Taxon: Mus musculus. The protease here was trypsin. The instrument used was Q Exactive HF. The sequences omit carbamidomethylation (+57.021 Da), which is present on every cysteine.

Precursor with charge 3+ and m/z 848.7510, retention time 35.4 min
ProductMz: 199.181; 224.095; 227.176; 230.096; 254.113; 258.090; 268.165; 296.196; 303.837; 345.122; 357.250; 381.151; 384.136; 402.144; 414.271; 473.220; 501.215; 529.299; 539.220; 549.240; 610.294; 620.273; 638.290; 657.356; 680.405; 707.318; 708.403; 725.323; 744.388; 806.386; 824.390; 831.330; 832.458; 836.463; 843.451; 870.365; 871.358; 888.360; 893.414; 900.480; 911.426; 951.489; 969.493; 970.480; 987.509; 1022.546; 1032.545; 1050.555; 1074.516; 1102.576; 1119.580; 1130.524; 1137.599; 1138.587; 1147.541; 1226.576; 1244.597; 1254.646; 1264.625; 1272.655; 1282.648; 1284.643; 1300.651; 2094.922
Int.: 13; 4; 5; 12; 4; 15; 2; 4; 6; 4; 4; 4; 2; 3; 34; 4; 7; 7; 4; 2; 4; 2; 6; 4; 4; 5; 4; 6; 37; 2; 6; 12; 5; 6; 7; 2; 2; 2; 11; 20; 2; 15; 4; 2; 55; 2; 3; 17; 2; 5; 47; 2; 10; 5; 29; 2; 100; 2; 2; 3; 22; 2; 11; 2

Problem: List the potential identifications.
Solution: LLSVSAHQDVSYPCSGVSQDGPLK (prob. 99%)

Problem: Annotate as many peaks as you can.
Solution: 1244.597 y12; 987.509 y10; 1119.580 b11-H2O; 744.388 y7; 414.271 y4; 1147.541 y11; 1282.648 b12-H2O; 900.480 y9; 1050.555 b10; 258.090 internal PC; 951.489 b9; 199.181 a2; 230.096 internal PC-CO; 1300.651 b12; 1137.599 b11; 843.451 y8; 501.215 internal PCSGV; 529.299 y5; 836.463 b8; 227.176 b2; 680.405 a7; 969.493 y10-H2O; 345.122 internal PCS; 708.403 b7; 357.250 y3; 381.151 internal HQD; 657.356 y6; 296.196 b3-H2O; 1032.545 b10-H2O; 402.144 internal PCSG; 1272.655 a12; 1226.576 y12-H2O; 1130.524 y11-NH3; 970.480 y10-NH3; 268.165 internal GPL

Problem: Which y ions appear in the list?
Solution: y3, y4, y5, y6, y7, y8, y9, y10, y11 and y12.

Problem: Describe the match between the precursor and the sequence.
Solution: Error in ppm: -0.6 (calculated m/z 848.7515).

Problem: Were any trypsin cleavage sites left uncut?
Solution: None.

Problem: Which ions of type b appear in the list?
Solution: b2, b7, b8, b9, b10, b11 and b12.